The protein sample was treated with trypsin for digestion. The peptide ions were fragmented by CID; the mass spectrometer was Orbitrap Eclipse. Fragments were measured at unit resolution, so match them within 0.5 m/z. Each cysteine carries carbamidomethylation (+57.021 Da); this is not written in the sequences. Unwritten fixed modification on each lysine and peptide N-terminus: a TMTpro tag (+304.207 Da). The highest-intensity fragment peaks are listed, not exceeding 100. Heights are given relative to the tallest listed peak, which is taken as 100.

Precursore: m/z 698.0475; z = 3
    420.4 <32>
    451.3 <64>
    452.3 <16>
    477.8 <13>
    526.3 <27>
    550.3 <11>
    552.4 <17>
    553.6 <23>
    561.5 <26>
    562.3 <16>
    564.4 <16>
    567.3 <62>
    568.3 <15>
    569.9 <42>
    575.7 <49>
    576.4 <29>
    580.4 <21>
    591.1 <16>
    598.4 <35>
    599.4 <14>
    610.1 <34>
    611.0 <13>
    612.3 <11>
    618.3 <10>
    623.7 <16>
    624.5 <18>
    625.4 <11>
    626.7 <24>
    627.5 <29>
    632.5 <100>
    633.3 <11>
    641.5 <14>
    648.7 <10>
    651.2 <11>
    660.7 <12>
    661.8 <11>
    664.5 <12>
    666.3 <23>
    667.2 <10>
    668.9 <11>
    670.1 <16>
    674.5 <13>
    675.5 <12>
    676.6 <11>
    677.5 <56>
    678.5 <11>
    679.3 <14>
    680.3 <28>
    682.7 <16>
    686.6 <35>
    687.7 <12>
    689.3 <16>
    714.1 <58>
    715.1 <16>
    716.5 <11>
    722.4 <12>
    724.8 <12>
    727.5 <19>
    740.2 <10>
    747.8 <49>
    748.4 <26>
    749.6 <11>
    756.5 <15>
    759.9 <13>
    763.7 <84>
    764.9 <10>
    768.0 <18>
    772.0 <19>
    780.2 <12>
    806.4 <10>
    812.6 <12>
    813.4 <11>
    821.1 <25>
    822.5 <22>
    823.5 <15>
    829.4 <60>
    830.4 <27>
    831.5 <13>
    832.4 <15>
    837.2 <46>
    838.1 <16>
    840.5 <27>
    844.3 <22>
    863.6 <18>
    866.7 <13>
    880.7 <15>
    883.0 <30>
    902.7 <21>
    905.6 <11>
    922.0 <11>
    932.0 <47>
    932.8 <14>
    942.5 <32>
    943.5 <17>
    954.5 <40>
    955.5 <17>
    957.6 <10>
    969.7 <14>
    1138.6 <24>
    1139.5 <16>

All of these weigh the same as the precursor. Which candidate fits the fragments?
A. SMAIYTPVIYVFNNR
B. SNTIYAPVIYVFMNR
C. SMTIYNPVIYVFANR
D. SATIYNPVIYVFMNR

Candidate D. In terms of matched b and y ions, the counts are 5 for A, 9 for B, 3 for C and 13 for D.

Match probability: 0.99
Interpreted peaks:
420.4 y3
526.3 b7^2+
550.3 y4-NH3
564.4 b3
567.3 y4
568.3 y4 13C
569.9 y9^2+
575.7 b8^2+
632.5 b9^2+
666.3 y5
667.2 y5 13C
677.5 b4
678.5 b4 13C
714.1 b10^2+
763.7 b11^2+
822.5 b5-H2O
823.5 b5-H2O 13C
829.4 y6
830.4 y6 13C
837.2 b12^2+
840.5 b5
902.7 b13^2+
942.5 y7
943.5 y7 13C
954.5 b6
955.5 b6 13C
1138.6 y9
1139.5 y9 13C